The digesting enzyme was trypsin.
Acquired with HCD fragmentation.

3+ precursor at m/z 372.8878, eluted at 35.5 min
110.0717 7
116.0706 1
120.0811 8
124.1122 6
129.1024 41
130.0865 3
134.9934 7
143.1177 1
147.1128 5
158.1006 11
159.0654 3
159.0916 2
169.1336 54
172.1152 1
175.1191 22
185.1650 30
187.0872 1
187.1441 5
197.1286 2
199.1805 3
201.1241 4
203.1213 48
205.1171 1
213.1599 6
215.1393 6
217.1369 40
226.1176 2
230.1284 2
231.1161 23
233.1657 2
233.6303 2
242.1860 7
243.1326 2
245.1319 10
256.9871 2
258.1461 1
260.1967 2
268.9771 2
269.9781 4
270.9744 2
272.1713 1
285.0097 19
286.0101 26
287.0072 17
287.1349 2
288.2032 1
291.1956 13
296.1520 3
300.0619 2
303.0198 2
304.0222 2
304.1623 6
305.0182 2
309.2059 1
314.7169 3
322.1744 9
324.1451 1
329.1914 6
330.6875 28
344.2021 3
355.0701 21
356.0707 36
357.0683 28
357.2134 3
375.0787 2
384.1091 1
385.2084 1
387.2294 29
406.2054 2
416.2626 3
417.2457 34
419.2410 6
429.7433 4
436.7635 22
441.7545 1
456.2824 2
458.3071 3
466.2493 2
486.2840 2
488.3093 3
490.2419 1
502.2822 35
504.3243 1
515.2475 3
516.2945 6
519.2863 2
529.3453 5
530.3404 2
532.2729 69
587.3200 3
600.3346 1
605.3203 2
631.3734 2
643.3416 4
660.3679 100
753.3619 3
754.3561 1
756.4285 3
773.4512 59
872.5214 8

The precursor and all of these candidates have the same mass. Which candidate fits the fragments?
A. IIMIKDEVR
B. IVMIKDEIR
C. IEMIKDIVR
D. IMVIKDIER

IMVIKDIER (D). Counting the matched b and y ions gives 2 for A, 11 for B, 3 for C and 13 for D.

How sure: confident, 99%
Explained peaks:
* 175.12 = y(1)
* 185.17 = int. VI-CO
* 203.12 = int. MV-CO
* 213.16 = int. VI
* 215.14 = int. IE-CO
* 217.14 = a(2)
* 231.12 = int. MV
* 242.19 = int. IK
* 243.13 = int. IE
* 245.13 = b(2)
* 287.13 = y(2)-NH3
* 304.16 = y(2)
* 322.17 = y(5)-NH3²⁺
* 330.69 = y(5)²⁺
* 344.20 = b(3)
* 357.21 = int. IKD
* 387.23 = y(6)²⁺
* 417.25 = y(3)
* 436.76 = y(7)²⁺
* 456.28 = int. VIKD
* 502.28 = y(8)²⁺
* 515.25 = y(4)-NH3
* 532.27 = y(4)
* 643.34 = y(5)-NH3
* 660.37 = y(5)
* 756.43 = y(6)-NH3
* 773.45 = y(6)
* 872.52 = y(7)